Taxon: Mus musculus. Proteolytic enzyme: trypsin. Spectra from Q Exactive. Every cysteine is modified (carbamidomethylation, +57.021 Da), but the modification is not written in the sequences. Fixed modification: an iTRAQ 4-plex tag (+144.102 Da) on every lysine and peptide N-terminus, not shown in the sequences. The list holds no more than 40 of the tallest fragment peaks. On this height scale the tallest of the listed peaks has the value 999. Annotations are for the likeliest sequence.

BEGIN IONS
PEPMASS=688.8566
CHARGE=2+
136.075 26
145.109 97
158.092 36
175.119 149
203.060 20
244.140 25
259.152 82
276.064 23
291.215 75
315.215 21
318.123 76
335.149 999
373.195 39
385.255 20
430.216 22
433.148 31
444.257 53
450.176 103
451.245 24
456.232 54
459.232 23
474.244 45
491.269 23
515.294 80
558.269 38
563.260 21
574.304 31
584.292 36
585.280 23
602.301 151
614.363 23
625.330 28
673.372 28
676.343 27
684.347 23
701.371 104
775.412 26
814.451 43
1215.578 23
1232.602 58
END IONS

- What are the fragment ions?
  cleaved tag 145.11 | y1-NH3+ 158.09 | y1+ 175.12 | b1+ 259.15 | internal N(deam)C 276.06 | y2-NH3+ 318.12 | y2+ 335.15 | b2+ 373.20 | y3-NH3+ 433.15 | y3+ 450.18 | b3-H2O+ 456.23 | b3+ 474.24 | y4+ 563.26 | a4+ 574.30 | b4-H2O+ 584.29 | b4-NH3+ 585.28 | b4+ 602.30 | a5+ 673.37 | y5+ 676.34 | b5-NH3+ 684.35 | b5+ 701.37 | y6+ 775.41 | b6+ 814.45

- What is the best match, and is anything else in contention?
  NNTQVLIN(deam)CR
Assignment confidence: 0.99

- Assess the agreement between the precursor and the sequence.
  The deviation from the calculated m/z of 688.8573 is -1.0 ppm.

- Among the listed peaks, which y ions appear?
  y1, y2, y3, y4, y5 and y6.